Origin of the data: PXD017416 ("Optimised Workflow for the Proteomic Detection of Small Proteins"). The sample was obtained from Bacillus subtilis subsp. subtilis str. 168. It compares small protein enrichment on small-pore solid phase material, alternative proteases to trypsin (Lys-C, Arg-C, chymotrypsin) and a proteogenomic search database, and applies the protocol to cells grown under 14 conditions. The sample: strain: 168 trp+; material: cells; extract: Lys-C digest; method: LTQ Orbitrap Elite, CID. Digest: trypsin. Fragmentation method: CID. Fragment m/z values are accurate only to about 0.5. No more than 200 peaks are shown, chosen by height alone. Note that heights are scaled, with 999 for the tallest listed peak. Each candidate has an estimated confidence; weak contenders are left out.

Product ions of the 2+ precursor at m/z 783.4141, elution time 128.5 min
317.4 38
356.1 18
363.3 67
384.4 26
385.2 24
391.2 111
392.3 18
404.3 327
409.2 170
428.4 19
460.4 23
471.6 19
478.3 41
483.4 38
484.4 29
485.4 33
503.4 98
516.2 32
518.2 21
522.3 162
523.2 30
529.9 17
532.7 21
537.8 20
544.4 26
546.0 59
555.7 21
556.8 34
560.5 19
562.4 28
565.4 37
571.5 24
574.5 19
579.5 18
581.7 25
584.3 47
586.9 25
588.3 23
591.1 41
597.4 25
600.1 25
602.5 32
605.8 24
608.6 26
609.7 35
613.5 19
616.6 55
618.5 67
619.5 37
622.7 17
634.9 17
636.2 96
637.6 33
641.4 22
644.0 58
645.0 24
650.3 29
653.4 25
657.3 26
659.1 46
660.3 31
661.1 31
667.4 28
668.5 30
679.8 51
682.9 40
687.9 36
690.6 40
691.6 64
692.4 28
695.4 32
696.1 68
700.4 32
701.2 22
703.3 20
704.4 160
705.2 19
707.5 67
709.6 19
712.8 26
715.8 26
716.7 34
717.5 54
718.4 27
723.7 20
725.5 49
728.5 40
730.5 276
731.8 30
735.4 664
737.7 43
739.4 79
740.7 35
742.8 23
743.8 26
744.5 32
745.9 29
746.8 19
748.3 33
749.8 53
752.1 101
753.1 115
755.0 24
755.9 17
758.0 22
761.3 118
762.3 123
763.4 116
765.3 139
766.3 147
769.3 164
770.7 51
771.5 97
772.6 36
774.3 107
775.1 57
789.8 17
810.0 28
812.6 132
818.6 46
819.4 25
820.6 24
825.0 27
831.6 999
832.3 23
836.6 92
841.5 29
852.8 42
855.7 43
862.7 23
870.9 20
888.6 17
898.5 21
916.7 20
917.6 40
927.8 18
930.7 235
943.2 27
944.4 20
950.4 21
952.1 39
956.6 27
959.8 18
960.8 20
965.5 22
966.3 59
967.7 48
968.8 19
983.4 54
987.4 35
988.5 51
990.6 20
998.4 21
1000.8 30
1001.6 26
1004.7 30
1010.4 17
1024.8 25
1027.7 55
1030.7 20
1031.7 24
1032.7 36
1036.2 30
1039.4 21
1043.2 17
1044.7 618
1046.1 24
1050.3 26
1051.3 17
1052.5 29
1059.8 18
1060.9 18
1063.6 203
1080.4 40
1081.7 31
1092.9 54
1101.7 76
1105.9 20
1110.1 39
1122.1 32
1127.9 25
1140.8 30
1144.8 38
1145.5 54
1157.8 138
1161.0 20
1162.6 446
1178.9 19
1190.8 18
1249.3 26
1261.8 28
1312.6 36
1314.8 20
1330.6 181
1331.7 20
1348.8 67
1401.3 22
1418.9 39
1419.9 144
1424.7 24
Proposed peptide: [+43.0058]-DSYLNVTNIVSVAK
Posterior probability: 90%
Also possible: n/a
Monoisotopic mass: 1564.8097 Da
Precursor mass error: +2.5 ppm
Matched intensity: 46%
Protein: Biotin carboxylase 1 (accC1, P49787)
Assignments:
  404.3 y4
  503.4 y5
  616.6 y6
  730.5 y7
  831.6 y8
  930.7 y9
  1044.7 y10
  1157.8 y11
  704.4 y13++
  409.2 b3
  522.3 b4
  636.2 b5
  735.4 b6
  1063.6 b9
  1162.6 b10
  1348.8 b12
  1419.9 b13
  485.4 y5-H2O
  391.2 b3-H2O
  717.5 b6-H2O
  1330.6 b12-H2O
  774.3 p-H2O++
  392.3 b3-H2O isotope
  523.2 b4 isotope